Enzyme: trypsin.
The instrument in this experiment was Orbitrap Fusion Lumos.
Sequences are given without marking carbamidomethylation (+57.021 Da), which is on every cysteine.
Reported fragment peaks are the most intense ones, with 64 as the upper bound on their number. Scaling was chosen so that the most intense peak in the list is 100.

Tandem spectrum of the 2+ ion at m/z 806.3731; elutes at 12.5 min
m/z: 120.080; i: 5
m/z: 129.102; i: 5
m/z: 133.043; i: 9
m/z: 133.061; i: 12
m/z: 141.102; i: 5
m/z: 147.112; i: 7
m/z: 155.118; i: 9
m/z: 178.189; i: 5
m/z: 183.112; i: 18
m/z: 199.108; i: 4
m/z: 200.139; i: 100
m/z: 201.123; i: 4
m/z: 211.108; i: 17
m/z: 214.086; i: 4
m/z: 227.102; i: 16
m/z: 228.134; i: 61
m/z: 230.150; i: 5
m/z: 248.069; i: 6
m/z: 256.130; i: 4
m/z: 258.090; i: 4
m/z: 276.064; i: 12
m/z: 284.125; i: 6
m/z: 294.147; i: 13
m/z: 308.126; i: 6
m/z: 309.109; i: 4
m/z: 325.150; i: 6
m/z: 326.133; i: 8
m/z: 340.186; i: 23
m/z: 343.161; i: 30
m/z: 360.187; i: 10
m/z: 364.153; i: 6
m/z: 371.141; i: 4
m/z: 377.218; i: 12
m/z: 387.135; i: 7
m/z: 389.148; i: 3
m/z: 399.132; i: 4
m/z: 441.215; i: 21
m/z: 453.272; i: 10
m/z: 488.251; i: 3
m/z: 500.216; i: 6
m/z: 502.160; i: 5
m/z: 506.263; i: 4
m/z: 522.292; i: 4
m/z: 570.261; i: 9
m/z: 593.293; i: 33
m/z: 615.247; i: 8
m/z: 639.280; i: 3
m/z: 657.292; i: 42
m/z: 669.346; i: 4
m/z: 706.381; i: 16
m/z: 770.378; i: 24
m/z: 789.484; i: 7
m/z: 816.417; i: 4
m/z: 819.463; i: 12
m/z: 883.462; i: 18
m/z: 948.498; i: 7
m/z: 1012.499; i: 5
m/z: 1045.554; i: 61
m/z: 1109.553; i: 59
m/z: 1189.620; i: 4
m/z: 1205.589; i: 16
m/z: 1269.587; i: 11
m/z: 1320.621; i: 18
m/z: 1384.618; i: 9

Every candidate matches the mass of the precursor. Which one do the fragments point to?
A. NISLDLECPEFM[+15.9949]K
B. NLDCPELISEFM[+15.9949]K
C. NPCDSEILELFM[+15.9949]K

B - NLDCPELISEFM[+15.9949]K.

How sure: secure, 99%
Explained peaks: a2 at 200.139 | b2 at 228.134 | y9-CH4SO at 1045.554 | y9 at 1109.553 | y5 at 657.292 | y5-CH4SO at 593.293 | b3 at 343.161 | y6 at 770.378 | PEL internal at 340.186 | y3 at 441.215 | y7 at 883.462 | y11-CH4SO at 1320.621 | IS-H2O internal at 183.112 | b2-NH3 at 211.108 | y10-CH4SO at 1205.589 | PE internal at 227.102 | y6-CH4SO at 706.381 | y2 at 294.147 | DC internal at 276.064 | y7-CH4SO at 819.463 | y3-CH4SO at 377.218 | y10 at 1269.587 | PELI internal at 453.272 | y11 at 1384.618 | C(cam) immonium at 133.043 | y4 at 570.261 | b3-NH3 at 326.133 | CPE internal at 387.135 | y8-CH4SO at 948.498 | y1 at 147.112 | CPEL internal at 500.216 | b3-H2O at 325.150 | DC-CO internal at 248.069 | SEF internal at 364.153 | F immonium at 120.080 | y2-CH4SO at 230.150 | y1-H2O at 129.102 | DCPE internal at 502.160 | y8 at 1012.499 | IS internal at 201.123 | PE-CO internal at 199.108 | PELISE internal at 669.346 | CP internal at 258.090 | y4-CH4SO at 506.263 | LDC internal at 389.148 | y5-H2O at 639.280